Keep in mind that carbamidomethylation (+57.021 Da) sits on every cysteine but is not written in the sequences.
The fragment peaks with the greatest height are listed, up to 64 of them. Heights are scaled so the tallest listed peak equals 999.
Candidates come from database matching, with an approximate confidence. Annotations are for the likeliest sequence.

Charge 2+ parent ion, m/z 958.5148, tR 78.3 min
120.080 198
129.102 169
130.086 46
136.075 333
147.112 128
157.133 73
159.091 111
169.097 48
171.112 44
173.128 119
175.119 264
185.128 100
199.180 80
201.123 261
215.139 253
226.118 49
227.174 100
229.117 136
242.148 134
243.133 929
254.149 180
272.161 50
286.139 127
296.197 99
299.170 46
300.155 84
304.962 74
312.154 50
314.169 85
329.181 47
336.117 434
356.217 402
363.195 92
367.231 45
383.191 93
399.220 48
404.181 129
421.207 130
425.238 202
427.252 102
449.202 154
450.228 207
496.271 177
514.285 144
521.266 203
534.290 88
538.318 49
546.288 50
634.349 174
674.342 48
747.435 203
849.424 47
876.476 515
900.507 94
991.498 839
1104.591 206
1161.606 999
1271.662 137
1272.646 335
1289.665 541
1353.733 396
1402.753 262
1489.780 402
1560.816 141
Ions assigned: y11 (1161.606) | b2 (243.133) | y9 (991.498) | y12 (1289.665) | y8 (876.476) | b3 (356.217) | y14 (1489.780) | y12-NH3 (1272.646) | y1 (175.119) | y13 (1402.753) | internal SL (201.123) | a2 (215.139) | y4 (450.228) | y10 (1104.591) | y7 (747.435) | y5 (521.266) | internal LAS-H2O (254.149) | b5-H2O (496.271) | y6 (634.349) | b5 (514.285) | y15 (1560.816) | y12-H2O (1271.662) | internal LN(deam) (229.117) | internal LQ (242.148) | internal GLN(deam) (286.139) | internal SL-CO (173.128) | b4 (427.252) | internal IL (227.174) | internal LA (185.128) | y3 (363.195) | internal ELA (314.169) | internal IL-CO (199.180) | internal LA-CO (157.133) | internal LAS (272.161) | internal SLQ (329.181) | internal LQG (299.170) | internal GL (171.112)
Candidate: LELASLQGLN(deam)EILASSTR - 99%
Explained intensity: 73%
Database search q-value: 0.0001
Source protein: DnaJ homolog subfamily C member 2 (Dnajc2, P54103)
Location: 387-404
Organism: Mus musculus

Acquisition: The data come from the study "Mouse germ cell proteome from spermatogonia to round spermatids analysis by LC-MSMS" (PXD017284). Organism(s): Mus musculus. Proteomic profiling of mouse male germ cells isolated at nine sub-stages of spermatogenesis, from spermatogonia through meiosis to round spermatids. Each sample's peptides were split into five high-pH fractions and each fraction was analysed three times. Experimental condition: material: male germ cells; fraction: fraction 2. Protein digestion was performed with trypsin. The peptide ions were fragmented by HCD; the mass spectrometer was Q Exactive HF.